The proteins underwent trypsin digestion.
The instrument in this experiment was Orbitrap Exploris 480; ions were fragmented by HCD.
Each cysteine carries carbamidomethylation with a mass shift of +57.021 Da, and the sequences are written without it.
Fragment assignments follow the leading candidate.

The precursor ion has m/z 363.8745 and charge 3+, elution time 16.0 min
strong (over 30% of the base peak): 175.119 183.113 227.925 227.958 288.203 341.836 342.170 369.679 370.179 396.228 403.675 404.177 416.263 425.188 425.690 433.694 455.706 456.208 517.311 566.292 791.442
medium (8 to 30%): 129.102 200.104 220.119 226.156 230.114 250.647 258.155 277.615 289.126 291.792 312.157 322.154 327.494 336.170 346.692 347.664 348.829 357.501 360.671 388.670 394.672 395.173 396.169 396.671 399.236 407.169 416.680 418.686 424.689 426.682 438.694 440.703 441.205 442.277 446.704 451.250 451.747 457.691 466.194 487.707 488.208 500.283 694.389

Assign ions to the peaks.
175.119 is y1 +R, 566.292 is y4 +EVY, 694.389 is y5 +K, 791.442 is y6 +P, 396.228 is b4, 451.250 is y7-H2O^2+

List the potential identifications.
VAQPKEVYR
Estimated probability: 0.98

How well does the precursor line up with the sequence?
The computed m/z is 363.8732; the error is therefore +3.5 ppm.

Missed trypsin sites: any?
1 (after K5).

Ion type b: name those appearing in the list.
b4.